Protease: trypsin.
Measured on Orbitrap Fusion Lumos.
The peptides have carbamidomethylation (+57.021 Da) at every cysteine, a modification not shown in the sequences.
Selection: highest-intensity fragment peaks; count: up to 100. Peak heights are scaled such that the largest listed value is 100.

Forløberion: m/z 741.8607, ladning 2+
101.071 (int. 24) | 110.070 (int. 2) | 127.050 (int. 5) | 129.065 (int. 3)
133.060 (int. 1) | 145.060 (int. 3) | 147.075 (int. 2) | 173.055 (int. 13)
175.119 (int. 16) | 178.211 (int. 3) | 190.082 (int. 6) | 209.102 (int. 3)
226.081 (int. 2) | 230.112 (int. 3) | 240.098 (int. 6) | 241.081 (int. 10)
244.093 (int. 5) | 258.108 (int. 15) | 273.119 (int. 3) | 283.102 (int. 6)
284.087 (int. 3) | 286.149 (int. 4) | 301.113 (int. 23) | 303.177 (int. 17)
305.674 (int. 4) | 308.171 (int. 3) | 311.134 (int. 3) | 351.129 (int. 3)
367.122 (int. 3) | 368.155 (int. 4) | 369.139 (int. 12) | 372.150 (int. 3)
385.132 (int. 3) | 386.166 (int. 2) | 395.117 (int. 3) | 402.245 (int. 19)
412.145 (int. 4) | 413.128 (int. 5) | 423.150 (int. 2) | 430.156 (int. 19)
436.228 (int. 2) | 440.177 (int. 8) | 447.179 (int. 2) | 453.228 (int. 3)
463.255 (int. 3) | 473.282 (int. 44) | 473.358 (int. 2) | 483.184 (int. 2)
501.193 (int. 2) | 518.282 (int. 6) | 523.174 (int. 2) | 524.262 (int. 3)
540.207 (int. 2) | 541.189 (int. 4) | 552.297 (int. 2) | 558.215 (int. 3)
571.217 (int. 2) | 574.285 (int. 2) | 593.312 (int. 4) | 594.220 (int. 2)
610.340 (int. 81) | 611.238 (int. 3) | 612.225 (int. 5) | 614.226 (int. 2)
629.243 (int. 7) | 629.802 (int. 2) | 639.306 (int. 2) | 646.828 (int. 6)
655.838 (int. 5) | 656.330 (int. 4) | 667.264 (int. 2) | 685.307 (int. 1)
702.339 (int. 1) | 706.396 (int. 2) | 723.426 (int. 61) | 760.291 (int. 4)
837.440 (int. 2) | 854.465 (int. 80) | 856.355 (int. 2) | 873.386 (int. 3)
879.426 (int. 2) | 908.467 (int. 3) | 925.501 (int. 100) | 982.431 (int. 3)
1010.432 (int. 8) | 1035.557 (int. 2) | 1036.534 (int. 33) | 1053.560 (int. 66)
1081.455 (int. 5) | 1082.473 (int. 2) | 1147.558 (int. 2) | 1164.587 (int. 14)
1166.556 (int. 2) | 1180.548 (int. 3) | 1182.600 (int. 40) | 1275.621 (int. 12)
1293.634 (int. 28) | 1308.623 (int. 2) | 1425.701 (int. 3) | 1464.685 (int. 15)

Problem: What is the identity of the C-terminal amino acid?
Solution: Arginine, written R.

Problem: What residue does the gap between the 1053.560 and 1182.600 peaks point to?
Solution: It works out to 129.040, which fits glutamate (E) (residue mass 129.043).

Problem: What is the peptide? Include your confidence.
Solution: GDQEQAMLHAVQR
Probability correct: 99%
Alternative assignments: none in contention

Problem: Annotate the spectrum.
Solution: Imm-Q (101.071) | Imm-H (110.070) | a2 (145.060) | b2 (173.055) | y1 (175.119) | HA internal (209.102) | QE-CO internal (230.112) | QE-H2O internal (240.098) | DQ internal (244.093) | QE internal (258.108) | a3 (273.119) | b3-H2O (283.102) | b3-NH3 (284.087) | y2-NH3 (286.149) | b3 (301.113) | y2 (303.177) | HAV internal (308.171) | QEQ-H2O internal (368.155) | QEQ internal (386.166) | y3 (402.245) | b4-H2O (412.145) | b4-NH3 (413.128) | b4 (430.156) | HAVQ internal (436.228) | AMLH internal (453.228) | y8++ (463.255) | y4 (473.282) | DQEQ internal (501.193) | b5-H2O (540.207) | b5-NH3 (541.189) | b5 (558.215) | y5-NH3 (593.312) | y5 (610.340) | b6-H2O (611.238) | b6-NH3 (612.225) | y11-H2O++ (646.828) | y11++ (655.838) | y6-NH3 (706.396) | y6 (723.426) | b7 (760.291) | y7-NH3 (837.440) | y7 (854.465) | b8-NH3 (856.355) | y8-NH3 (908.467) | y8 (925.501) | b9 (1010.432) | y9-NH3 (1036.534) | y9 (1053.560) | y10-H2O (1164.587) | b11 (1180.548) | y10 (1182.600) | y11-NH3 (1293.634)